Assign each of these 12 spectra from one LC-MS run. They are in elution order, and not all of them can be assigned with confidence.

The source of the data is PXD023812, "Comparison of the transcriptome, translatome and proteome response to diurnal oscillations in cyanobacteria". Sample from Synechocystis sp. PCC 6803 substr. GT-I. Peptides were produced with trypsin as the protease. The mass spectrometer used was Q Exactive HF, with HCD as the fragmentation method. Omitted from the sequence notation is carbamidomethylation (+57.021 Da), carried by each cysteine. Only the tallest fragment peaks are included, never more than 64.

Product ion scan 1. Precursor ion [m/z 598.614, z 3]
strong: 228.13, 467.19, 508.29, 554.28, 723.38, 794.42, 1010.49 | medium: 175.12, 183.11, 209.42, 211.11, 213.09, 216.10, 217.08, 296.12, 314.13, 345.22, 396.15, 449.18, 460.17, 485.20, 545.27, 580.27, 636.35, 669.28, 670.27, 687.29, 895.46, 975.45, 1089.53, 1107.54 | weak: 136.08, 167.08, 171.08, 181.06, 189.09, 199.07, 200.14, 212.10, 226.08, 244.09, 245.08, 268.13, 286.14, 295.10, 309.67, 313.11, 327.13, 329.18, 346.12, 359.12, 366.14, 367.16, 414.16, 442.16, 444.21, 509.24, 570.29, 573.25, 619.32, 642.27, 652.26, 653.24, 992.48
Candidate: LNTDENPN[Deamidated]TASQYGIR (0.40); alternatively other (0.60)
Fragment annotation: 136.08 -> Imm-Y; 175.12 -> y1; 189.09 -> internal TD-CO; 199.07 -> internal TD-H2O; 200.14 -> a2; 211.11 -> b2-NH3; 212.10 -> internal NP; 213.09 -> internal PN[Deamidated]; 216.10 -> internal NT; 217.08 -> internal TD; 226.08 -> internal EN-H2O; 228.13 -> b2; 244.09 -> internal EN; 245.08 -> internal DE; 296.12 -> internal PN[Deamidated]T-H2O; 314.13 -> internal PN[Deamidated]T; 327.13 -> internal NPN[Deamidated]; 329.18 -> b3; 345.22 -> y3; 346.12 -> internal TDE; 359.12 -> internal DEN; 444.21 -> b4; 460.17 -> internal NTDE; 508.29 -> y4; 545.27 -> y10-H2O 2+; 554.28 -> y10 2+; 573.25 -> b5; 619.32 -> y5-NH3; 636.35 -> y5; 669.28 -> b6-H2O; 670.27 -> b6-NH3; 687.29 -> b6; 723.38 -> y6; 794.42 -> y7; 895.46 -> y8; 992.48 -> y9-H2O; 1010.49 -> y9; 1089.53 -> y10-H2O; 1107.54 -> y10

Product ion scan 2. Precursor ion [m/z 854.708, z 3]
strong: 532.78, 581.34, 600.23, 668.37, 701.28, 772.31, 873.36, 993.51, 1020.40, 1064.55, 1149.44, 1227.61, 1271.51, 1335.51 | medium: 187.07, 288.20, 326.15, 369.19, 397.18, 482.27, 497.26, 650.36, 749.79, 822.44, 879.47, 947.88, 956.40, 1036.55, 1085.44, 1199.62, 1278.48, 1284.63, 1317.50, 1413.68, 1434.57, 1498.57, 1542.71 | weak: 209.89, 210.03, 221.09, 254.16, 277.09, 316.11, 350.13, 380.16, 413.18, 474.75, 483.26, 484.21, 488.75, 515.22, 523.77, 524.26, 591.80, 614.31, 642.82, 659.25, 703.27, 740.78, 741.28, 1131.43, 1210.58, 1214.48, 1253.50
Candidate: none found

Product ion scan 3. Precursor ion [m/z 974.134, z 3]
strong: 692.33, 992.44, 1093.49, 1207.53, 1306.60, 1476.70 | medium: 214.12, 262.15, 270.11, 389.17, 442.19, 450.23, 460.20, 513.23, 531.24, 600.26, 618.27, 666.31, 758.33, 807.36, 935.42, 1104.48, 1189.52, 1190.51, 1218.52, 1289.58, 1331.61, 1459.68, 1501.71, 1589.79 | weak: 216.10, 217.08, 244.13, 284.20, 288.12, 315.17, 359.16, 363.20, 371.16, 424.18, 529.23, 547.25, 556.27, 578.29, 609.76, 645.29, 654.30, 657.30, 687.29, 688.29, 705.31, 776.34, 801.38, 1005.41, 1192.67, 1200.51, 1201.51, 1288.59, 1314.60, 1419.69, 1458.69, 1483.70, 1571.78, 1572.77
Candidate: ATDTAASSANN[Deamidated]VNILGIVNTGQDNQSTSR (0.60); alternatively ATDTAASSAN[Deamidated]NVNILGIVNTGQDNQSTSR (0.40)
Fragment annotation, taking the likeliest candidate: 214.12 -> internal VN; 216.10 -> internal NT; 217.08 -> internal TD; 244.13 -> internal TAA; 262.15 -> y2; 270.11 -> b3-H2O; 284.20 -> internal ILG; 288.12 -> b3; 315.17 -> internal VNT; 359.16 -> internal DTAA; 363.20 -> y3; 371.16 -> b4-H2O; 389.17 -> b4; 442.19 -> b5-H2O; 450.23 -> y4; 460.20 -> b5; 513.23 -> b6-H2O; 531.24 -> b6; 547.25 -> y10 2+; 578.29 -> y5; 600.26 -> b7-H2O; 618.27 -> b7; 645.29 -> y12-NH3 2+; 687.29 -> b8-H2O; 692.33 -> y6; 705.31 -> b8; 758.33 -> b9-H2O; 776.34 -> b9; 807.36 -> y7; 935.42 -> y8; 992.44 -> y9; 1005.41 -> b11; 1093.49 -> y10; 1104.48 -> b12; 1189.52 -> y11-H2O; 1190.51 -> y11-NH3; 1200.51 -> b13-H2O; 1201.51 -> b13-NH3; 1207.53 -> y11; 1218.52 -> b13; 1288.59 -> y12-H2O; 1289.58 -> y12-NH3; 1306.60 -> y12; 1331.61 -> b14; 1419.69 -> y13; 1458.69 -> y14-H2O; 1459.68 -> y14-NH3; 1476.70 -> y14; 1483.70 -> b16-H2O; 1501.71 -> b16; 1571.78 -> y15-H2O; 1572.77 -> y15-NH3; 1589.79 -> y15

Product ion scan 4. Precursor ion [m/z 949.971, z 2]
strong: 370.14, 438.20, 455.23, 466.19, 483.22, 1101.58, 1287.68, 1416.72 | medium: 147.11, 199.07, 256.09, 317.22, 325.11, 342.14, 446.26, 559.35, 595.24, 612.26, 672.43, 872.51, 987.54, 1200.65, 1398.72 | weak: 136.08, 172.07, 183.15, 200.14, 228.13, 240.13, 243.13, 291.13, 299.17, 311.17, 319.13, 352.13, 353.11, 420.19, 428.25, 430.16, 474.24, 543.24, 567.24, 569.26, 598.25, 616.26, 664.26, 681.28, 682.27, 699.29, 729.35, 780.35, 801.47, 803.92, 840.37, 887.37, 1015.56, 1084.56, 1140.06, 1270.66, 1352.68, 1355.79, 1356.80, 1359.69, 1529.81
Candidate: TN[Ammonia-loss]GNIESVNDAEIIEGIK (0.70); alternatively other (0.30)
Fragment annotation: 147.11 -> y1; 172.07 -> internal GN; 199.07 -> b2; 200.14 -> internal NI-CO; 228.13 -> internal NI; 243.13 -> internal IE; 256.09 -> b3; 317.22 -> y3; 342.14 -> a4; 352.13 -> b4-H2O; 353.11 -> b4-NH3; 370.14 -> b4; 428.25 -> y4-H2O; 430.16 -> internal NDAE; 446.26 -> y4; 455.23 -> a5; 466.19 -> b5-NH3; 483.22 -> b5; 559.35 -> y5; 595.24 -> b6-NH3; 612.26 -> b6; 672.43 -> y6; 681.28 -> b7-H2O; 682.27 -> b7-NH3; 699.29 -> b7; 780.35 -> b8-H2O; 801.47 -> y7; 872.51 -> y8; 987.54 -> y9; 1084.56 -> y10-NH3; 1101.58 -> y10; 1200.65 -> y11; 1270.66 -> y12-NH3; 1287.68 -> y12; 1398.72 -> y13-H2O; 1416.72 -> y13; 1529.81 -> y14

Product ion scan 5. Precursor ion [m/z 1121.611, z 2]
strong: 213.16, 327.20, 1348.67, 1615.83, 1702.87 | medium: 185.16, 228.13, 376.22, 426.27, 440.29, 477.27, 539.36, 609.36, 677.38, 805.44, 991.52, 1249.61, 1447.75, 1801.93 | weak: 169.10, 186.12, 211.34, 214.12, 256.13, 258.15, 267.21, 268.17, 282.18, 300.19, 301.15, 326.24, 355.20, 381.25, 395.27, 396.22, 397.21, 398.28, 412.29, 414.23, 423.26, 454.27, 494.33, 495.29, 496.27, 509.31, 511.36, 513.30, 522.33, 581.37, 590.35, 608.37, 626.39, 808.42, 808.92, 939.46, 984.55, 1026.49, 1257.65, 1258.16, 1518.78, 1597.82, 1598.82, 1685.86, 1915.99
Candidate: IVLNVSPAVVEEWQSLTTQK with an M+1 precursor (0.99)
Explained intensity: 85%
Fragment annotation: 169.10 -> internal PA; 185.16 -> a2; 186.12 -> internal NV-CO; 213.16 -> b2; 214.12 -> internal NV; 228.13 -> internal LN; 256.13 -> internal SPA; 258.15 -> y2-NH3; 268.17 -> internal PAV; 301.15 -> internal NVS; 326.24 -> b3; 327.20 -> internal VLN; 355.20 -> internal VSPA; 376.22 -> y3; 412.29 -> a4; 414.23 -> internal LNVS; 423.26 -> b4-NH3; 426.27 -> internal VLNV; 440.29 -> b4; 477.27 -> y4; 496.27 -> internal PAVVE; 511.36 -> a5; 522.33 -> b5-NH3; 539.36 -> b5; 590.35 -> y5; 608.37 -> b6-H2O; 609.36 -> b6-NH3; 626.39 -> b6; 677.38 -> y6; 805.44 -> y7; 808.42 -> y14 2+; 808.92 -> y14 2+ iso1; 991.52 -> y8; 1249.61 -> y10; 1348.67 -> y11; 1447.75 -> y12; 1518.78 -> y13; 1597.82 -> y14-H2O; 1598.82 -> y14-NH3; 1615.83 -> y14; 1702.87 -> y15; 1801.93 -> y16; 1915.99 -> y17

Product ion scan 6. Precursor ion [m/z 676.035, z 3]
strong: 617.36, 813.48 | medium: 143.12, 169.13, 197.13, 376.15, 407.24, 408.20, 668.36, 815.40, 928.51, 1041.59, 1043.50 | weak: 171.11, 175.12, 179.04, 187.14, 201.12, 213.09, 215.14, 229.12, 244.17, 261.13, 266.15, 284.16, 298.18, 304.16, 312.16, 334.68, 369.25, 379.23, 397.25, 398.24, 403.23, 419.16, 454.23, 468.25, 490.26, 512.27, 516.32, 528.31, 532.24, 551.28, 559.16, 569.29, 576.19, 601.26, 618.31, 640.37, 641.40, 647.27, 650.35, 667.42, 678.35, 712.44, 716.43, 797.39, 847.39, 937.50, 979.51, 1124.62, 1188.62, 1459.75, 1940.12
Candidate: GIPVSLN[Deamidated]GVM[Oxidation]LDPVTLVER (0.90)
Explained intensity: 72%
Fragment annotation: 143.12 -> a2; 169.13 -> internal PV-CO; 171.11 -> b2; 175.12 -> y1; 187.14 -> internal TL-CO; 197.13 -> internal PV; 201.12 -> internal SL; 213.09 -> internal DP; 215.14 -> internal TL; 229.12 -> internal LN[Deamidated]; 261.13 -> internal M[Oxidation]L; 266.15 -> internal PVS-H2O; 284.16 -> internal PVS; 298.18 -> internal PVT; 304.16 -> y2; 312.16 -> internal DPV; 376.15 -> internal M[Oxidation]LD; 397.25 -> internal IPVS; 398.24 -> y7-H2O 2+; 403.23 -> y3; 407.24 -> y7 2+; 419.16 -> internal N[Deamidated]GVM[Oxidation]; 512.27 -> internal PVSLN[Deamidated]; 516.32 -> y4; 569.29 -> internal PVSLN[Deamidated]G; 617.36 -> y5; 716.43 -> y6; 813.48 -> y7; 928.51 -> y8; 1041.59 -> y9; 1124.62 -> y10-CH4SO; 1188.62 -> y10; 1459.75 -> y13

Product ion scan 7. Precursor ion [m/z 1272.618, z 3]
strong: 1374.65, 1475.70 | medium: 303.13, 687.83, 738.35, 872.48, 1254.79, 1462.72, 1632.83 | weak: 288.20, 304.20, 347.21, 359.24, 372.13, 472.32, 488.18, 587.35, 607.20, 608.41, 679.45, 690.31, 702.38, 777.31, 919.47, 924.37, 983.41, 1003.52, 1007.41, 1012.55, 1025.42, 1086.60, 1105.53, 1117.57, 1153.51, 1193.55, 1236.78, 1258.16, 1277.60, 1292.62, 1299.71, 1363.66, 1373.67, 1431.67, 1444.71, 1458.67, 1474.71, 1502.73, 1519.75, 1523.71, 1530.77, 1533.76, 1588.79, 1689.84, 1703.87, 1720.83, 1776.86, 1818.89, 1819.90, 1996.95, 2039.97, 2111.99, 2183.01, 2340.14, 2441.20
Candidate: AVGFGDDDFTKPIVGIANGYSTITPCNMGIN[Deamidated]DLALR with an M+2 precursor (0.90)
Explained intensity: 70%
Fragment annotation: 288.20 -> y2; 359.24 -> y3; 372.13 -> internal PCN; 472.32 -> y4; 587.35 -> y5; 687.83 -> y12 2+; 702.38 -> y6; 738.35 -> y13 2+; 777.31 -> b8; 872.48 -> y8; 924.37 -> b9; 1003.52 -> y9; 1007.41 -> b10-H2O; 1025.42 -> b10; 1117.57 -> y10; 1153.51 -> b11; 1277.60 -> y11; 1363.66 -> b13; 1374.65 -> y12; 1444.71 -> b14-H2O; 1458.67 -> y13-NH3; 1462.72 -> b14; 1475.70 -> y13; 1519.75 -> b15; 1588.79 -> y14; 1632.83 -> b16; 1689.84 -> y15; 1703.87 -> b17; 1776.86 -> y16; 1996.95 -> y18

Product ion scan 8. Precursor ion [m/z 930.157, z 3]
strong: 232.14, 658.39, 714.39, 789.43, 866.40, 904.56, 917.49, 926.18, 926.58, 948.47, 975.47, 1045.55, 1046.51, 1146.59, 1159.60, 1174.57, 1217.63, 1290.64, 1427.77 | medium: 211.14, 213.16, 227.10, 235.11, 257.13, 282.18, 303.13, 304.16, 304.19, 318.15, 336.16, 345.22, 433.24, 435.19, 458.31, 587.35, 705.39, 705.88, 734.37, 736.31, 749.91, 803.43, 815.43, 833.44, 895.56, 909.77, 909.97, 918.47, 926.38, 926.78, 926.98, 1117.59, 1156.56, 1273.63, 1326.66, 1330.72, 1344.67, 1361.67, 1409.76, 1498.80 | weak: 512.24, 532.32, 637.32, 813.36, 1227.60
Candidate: VLYGVDSVDP[Oxidation]EVAPIATQQMAELIGR with an M+1 precursor (0.90)
Explained intensity: 51%
Fragment annotation: 211.14 -> internal PI; 213.16 -> b2; 232.14 -> y2; 282.18 -> internal API; 345.22 -> y3; 433.24 -> b4; 435.19 -> internal YGVD; 458.31 -> y4; 532.32 -> b5; 587.35 -> y5; 658.39 -> y6; 705.39 -> y13-H2O 2+; 705.88 -> y13-NH3 2+; 714.39 -> y13 2+; 734.37 -> b7; 749.91 -> y14 2+; 789.43 -> y7; 815.43 -> b8-H2O; 833.44 -> b8; 917.49 -> y8; 948.47 -> b9; 1045.55 -> y9; 1146.59 -> y10; 1217.63 -> y11; 1330.72 -> y12; 1344.67 -> y25 2+; 1409.76 -> y13-H2O; 1427.77 -> y13; 1498.80 -> y14

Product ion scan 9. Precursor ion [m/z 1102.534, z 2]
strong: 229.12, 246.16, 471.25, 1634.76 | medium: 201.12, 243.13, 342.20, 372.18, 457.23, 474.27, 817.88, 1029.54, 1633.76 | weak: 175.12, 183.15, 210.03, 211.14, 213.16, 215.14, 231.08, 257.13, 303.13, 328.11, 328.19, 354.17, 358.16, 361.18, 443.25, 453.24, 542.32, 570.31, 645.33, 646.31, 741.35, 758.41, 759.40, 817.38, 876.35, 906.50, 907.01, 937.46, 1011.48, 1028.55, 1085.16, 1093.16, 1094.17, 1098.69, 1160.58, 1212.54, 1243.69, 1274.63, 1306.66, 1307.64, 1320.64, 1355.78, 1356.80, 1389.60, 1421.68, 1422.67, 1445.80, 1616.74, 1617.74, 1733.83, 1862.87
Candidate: VEIEVPDDFMGNVIGDLN[Deamidated]AR (0.99)
Explained intensity: 72%
Fragment annotation: 175.12 -> y1; 201.12 -> a2; 213.16 -> internal VI; 215.14 -> internal EI-CO; 229.12 -> b2; 243.13 -> internal EI; 246.16 -> y2; 328.11 -> internal PDD; 342.20 -> b3; 354.17 -> internal EIE-H2O; 361.18 -> y3; 372.18 -> internal EIE; 443.25 -> a4; 453.24 -> b4-H2O; 471.25 -> b4; 474.27 -> y4; 542.32 -> a5; 570.31 -> b5; 646.31 -> y6; 759.40 -> y7; 817.88 -> y15 2+; 1029.54 -> y10; 1160.58 -> y11; 1307.64 -> y12; 1422.67 -> y13; 1616.74 -> y15-H2O; 1617.74 -> y15-NH3; 1634.76 -> y15; 1733.83 -> y16; 1862.87 -> y17

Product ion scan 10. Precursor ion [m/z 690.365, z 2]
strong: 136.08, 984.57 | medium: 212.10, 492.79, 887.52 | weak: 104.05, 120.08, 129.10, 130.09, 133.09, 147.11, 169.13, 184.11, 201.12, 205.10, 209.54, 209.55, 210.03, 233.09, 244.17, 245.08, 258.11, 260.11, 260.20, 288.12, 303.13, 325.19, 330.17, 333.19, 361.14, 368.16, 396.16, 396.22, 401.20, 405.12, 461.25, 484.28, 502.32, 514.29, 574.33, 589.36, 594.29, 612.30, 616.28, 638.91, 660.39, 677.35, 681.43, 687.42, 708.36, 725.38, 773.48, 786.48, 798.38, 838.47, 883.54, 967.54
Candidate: [Formyl]-GFYPNLASEIIK (0.85); alternatively other (0.15)
Explained intensity: 79%
Fragment annotation: 120.08 -> Imm-F; 129.10 -> y1-H2O; 130.09 -> y1-NH3; 136.08 -> Imm-Y; 147.11 -> y1; 184.11 -> internal PN-CO; 205.10 -> a2; 212.10 -> internal PN; 233.09 -> b2; 260.20 -> y2; 288.12 -> internal ASE; 325.19 -> internal PNL; 330.17 -> internal SEI; 368.16 -> a3; 396.16 -> b3; 396.22 -> internal PNLA; 401.20 -> internal LASE; 484.28 -> y9-NH3 2+; 492.79 -> y9 2+; 502.32 -> y4; 574.33 -> y10 2+; 589.36 -> y5; 612.30 -> internal PNLASE; 660.39 -> y6; 773.48 -> y7; 887.52 -> y8; 967.54 -> y9-NH3; 984.57 -> y9

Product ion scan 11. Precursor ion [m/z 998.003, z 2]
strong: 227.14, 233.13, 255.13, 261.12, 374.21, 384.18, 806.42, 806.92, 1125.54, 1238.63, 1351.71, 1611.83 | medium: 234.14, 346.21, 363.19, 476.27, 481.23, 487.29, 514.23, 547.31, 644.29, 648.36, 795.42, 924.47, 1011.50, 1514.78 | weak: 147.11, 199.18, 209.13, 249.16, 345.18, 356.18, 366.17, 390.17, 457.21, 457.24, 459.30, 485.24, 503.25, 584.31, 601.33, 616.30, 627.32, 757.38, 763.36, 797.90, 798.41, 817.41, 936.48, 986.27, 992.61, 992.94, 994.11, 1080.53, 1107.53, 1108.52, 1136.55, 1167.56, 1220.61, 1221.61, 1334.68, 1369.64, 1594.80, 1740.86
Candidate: [Delta:H(2)C(2)]-DLEPYIINSEFTALESK (0.85); alternatively other (0.15)
Explained intensity: 88%
Fragment annotation: 147.11 -> y1; 227.14 -> a2; 233.13 -> internal PY-CO; 234.14 -> y2; 255.13 -> b2; 261.12 -> internal PY; 345.18 -> y3-H2O; 356.18 -> a3; 363.19 -> y3; 366.17 -> b3-H2O; 374.21 -> internal PYI; 384.18 -> b3; 390.17 -> internal EPY; 476.27 -> y4; 481.23 -> b4; 487.29 -> internal PYII; 503.25 -> internal LEPY; 547.31 -> y5; 601.33 -> internal PYIIN; 616.30 -> a5; 644.29 -> b5; 648.36 -> y6; 757.38 -> b6; 795.42 -> y7; 797.90 -> y14-NH3 2+; 798.41 -> y14-NH3 2+ iso1; 806.42 -> y14 2+; 806.92 -> y14 2+ iso1; 924.47 -> y8; 1011.50 -> y9; 1107.53 -> y10-H2O; 1108.52 -> y10-NH3; 1125.54 -> y10; 1220.61 -> y11-H2O; 1221.61 -> y11-NH3; 1238.63 -> y11; 1334.68 -> y12-NH3; 1351.71 -> y12; 1514.78 -> y13; 1594.80 -> y14-NH3; 1611.83 -> y14; 1740.86 -> y15

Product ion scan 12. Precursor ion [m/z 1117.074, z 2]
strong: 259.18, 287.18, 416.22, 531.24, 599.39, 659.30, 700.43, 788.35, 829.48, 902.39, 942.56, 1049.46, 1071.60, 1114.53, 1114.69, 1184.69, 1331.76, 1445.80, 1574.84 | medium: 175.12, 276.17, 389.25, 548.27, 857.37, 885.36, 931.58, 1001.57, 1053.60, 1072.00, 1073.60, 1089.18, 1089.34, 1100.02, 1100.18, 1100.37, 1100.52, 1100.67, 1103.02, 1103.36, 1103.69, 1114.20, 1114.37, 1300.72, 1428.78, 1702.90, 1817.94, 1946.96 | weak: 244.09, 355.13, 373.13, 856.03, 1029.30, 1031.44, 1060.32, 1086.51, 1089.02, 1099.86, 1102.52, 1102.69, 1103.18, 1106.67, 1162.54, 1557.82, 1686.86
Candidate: [Delta:H(2)C(2)]-FLEDQENFLEIETPILTR (0.70); alternatively other (0.30)
Fragment annotation: 175.12 -> y1; 244.09 -> internal DQ; 259.18 -> a2; 276.17 -> y2; 287.18 -> b2; 355.13 -> internal EDQ-H2O; 373.13 -> internal EDQ; 389.25 -> y3; 416.22 -> b3; 531.24 -> b4; 599.39 -> y5; 659.30 -> b5; 700.43 -> y6; 788.35 -> b6; 829.48 -> y7; 885.36 -> b7-NH3; 902.39 -> b7; 942.56 -> y8; 1031.44 -> b8-H2O; 1049.46 -> b8; 1053.60 -> y9-H2O; 1071.60 -> y9; 1162.54 -> b9; 1184.69 -> y10; 1331.76 -> y11; 1428.78 -> y12-NH3; 1445.80 -> y12; 1557.82 -> y13-NH3; 1574.84 -> y13; 1702.90 -> y14; 1817.94 -> y15; 1946.96 -> y16